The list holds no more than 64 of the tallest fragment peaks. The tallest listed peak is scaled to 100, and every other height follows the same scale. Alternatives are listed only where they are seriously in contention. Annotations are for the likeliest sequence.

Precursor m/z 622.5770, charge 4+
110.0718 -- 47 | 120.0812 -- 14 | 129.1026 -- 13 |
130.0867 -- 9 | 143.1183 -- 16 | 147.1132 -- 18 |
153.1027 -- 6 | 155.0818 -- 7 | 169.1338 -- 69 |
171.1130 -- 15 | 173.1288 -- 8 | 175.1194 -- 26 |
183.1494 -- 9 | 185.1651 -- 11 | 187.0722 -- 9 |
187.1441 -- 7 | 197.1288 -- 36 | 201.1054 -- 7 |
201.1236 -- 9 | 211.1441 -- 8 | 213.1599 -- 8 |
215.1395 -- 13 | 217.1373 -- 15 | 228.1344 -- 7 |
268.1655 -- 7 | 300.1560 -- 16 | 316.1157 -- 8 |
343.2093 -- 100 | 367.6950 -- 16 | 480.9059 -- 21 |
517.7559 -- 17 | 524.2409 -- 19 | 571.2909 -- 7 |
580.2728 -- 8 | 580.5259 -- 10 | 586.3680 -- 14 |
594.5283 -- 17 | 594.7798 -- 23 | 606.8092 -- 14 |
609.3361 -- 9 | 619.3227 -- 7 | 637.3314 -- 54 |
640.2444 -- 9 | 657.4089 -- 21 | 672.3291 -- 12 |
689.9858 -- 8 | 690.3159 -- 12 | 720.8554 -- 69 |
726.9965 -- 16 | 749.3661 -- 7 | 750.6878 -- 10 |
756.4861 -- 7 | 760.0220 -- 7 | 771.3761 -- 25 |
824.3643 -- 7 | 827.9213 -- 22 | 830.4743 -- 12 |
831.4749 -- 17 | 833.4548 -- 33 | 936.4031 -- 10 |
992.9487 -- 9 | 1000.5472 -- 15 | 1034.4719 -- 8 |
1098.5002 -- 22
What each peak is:
mz,ion
175.1194,y1+ +R
343.2093,y3+ +PA
571.2909,y10++
606.8092,y11++ +A
672.3291,y12++ +M
720.8554,y13++ +P
480.9059,y13+++
771.3761,y14++ +T
827.9213,y15++ +I
637.3314,b6+
367.6950,b7++ +P
833.4548,b8+ +V
619.3227,b6-H2O+
609.3361,a6+
143.1183,int(GL-CO)
169.1338,int(PV-CO)
171.1130,int(GL)
183.1494,int(LP-CO)
185.1651,int(VI-CO)
187.0722,int(EG)
187.1441,int(IT-CO)
197.1288,int(PV)
211.1441,int(LP)
213.1599,int(VI)
215.1395,int(IT)
300.1560,int(EGL)
110.0718,immonium H
Potential peptides:
1. HSEGLLPVITPMAGNQRVEDPAR, firm, 99%
Mods: none
Calculated monoisotopic mass: 2486.2700 Da
Precursor mass error: +3.6 ppm
From protein: Sodium-coupled neutral amino acid transporter 3 (SLC38A3, Q99624)
Residues: 18-40
Protein's organism: Homo sapiens
Residues the ladder does not order: H1-L6, G14-D20, P21-A22

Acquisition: Sample: Homo sapiens. Recorded for this sample: method: Q Exactive, LC-MS/MS. Protease for the digest: trypsin. Fragmentation was done with HCD.